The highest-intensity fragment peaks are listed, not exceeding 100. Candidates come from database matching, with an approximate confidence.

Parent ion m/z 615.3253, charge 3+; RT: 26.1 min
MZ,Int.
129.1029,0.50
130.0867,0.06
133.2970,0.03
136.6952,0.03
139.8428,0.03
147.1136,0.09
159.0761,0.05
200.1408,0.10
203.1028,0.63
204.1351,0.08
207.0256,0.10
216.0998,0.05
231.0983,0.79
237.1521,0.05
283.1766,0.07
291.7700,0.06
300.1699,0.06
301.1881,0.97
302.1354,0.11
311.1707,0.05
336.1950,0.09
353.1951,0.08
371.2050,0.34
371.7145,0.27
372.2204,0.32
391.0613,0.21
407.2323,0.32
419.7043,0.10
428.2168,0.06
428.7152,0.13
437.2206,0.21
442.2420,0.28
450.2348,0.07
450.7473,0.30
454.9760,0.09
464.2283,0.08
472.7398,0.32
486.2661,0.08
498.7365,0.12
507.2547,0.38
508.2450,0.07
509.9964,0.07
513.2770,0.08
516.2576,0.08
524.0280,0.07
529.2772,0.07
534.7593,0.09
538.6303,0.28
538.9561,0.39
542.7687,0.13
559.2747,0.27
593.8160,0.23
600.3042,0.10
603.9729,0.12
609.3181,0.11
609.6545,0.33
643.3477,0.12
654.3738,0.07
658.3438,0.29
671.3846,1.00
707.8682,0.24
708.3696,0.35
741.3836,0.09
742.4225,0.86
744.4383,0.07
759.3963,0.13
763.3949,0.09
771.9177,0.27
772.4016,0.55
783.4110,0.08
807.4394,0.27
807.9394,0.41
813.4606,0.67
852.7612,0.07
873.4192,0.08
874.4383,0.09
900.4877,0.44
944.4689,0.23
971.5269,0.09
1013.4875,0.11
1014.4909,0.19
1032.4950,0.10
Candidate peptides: {"TEAKEVTNASAAGNKAPGK": "very strong"}
Modified residues: none
Chemical formula: C76H130N24O29
Theoretical neutral mass: 1842.9436 Da
Explained intensity: 84%
Peak identities: 129.10 is y1-18, 130.09 is y1-17, 147.11 is y1, 159.08 is internal AS, 200.14 is internal AK, 203.10 is a2, 204.14 is y2, 216.10 is internal TN, 231.10 is b2, 283.18 is y3-18, 300.17 is internal GNK, 301.19 is y3, 302.14 is b3, 336.20 is y7^2, 371.21 is internal AGNK, 371.71 is y8^2, 372.22 is y4, 407.23 is y9^2, 428.22 is b8-18^2, 437.22 is b8^2, 442.24 is y10-17^2, 450.75 is y10^2, 464.23 is b9-17^2, 472.74 is b9^2, 486.27 is y11^2, 507.25 is b10-18^2, 516.26 is b10^2, 538.63 is y17^3, 542.77 is b11-18^2, 559.27 is b5, 593.82 is y13^2, 609.32 is precursor-18^3, 609.65 is precursor-17^3, 643.35 is y14^2, 658.34 is b6, 671.38 is y7, 707.87 is y15^2, 708.37 is y15^2 isotope, 741.38 is b7-18, 742.42 is y8, 759.40 is b7, 763.39 is b16-18^2, 771.92 is y16^2, 772.40 is b16^2, 807.44 is y17^2, 807.94 is y17^2 isotope, 813.46 is y9, 900.49 is y10, 944.47 is b9, 971.53 is y11, 1013.49 is b10-18, 1014.49 is b10-17

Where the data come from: Source species: Homo sapiens. The peptides result from digestion with trypsin. Fragmented using HCD.